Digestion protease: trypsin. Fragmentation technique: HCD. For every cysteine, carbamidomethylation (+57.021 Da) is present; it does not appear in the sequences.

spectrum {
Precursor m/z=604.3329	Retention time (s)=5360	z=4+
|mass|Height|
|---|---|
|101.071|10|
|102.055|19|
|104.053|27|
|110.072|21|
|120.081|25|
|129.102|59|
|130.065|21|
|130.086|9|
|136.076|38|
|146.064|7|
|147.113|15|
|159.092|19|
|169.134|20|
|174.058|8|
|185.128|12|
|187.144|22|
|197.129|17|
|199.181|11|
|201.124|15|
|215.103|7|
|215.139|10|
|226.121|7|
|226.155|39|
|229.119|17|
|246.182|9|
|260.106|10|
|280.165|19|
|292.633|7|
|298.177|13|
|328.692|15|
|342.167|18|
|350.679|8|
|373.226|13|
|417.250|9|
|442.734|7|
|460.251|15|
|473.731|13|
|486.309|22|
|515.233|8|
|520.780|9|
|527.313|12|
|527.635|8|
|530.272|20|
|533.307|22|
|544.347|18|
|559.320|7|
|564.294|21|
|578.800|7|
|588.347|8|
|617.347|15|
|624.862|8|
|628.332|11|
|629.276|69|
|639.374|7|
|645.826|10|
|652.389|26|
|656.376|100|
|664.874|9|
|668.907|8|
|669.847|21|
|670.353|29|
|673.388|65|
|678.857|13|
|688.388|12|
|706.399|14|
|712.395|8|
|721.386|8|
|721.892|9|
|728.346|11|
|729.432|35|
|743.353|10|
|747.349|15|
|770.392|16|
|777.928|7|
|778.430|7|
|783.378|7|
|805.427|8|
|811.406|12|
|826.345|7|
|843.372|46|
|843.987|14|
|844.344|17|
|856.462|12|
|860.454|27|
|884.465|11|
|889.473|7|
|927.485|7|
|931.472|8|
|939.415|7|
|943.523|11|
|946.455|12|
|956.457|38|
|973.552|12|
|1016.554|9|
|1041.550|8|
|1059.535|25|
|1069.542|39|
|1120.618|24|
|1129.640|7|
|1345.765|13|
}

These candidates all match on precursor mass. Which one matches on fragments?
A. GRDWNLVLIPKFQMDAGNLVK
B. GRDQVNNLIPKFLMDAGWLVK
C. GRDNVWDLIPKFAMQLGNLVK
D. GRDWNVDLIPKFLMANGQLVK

Option D.

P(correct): 99%
Ion assignments: {"y1+": 147.113, "y2+": 246.182, "y5+": 544.347, "y7+": 729.432, "y8+": 860.454, "y9+": 973.552, "y10+": 1120.618, "y11++": 624.862, "y12+": 1345.765, "y12++": 673.388, "y15++": 843.987, "b4+": 515.233, "b5+": 629.276, "b6+": 728.346, "b7+": 843.372, "b8+": 956.457, "b9+": 1069.542, "b12++": 721.386, "b13++": 777.928, "y1-H2O+": 129.102, "y1-NH3+": 130.086, "y5-NH3+": 527.313, "y7-NH3+": 712.395, "y12-NH3++": 664.874, "b7-NH3+": 826.345, "b16-NH3++": 927.485, "a9+": 1041.550, "int. PKF": 373.226, "int. IPKF": 486.309, "int. PKFLM": 617.347, "int. PKFLMA": 688.388, "immonium Q": 101.071, "immonium M": 104.053, "immonium F": 120.081, "immonium W": 159.092, "b12++ M+1": 721.892, "b13++ M+1": 778.430}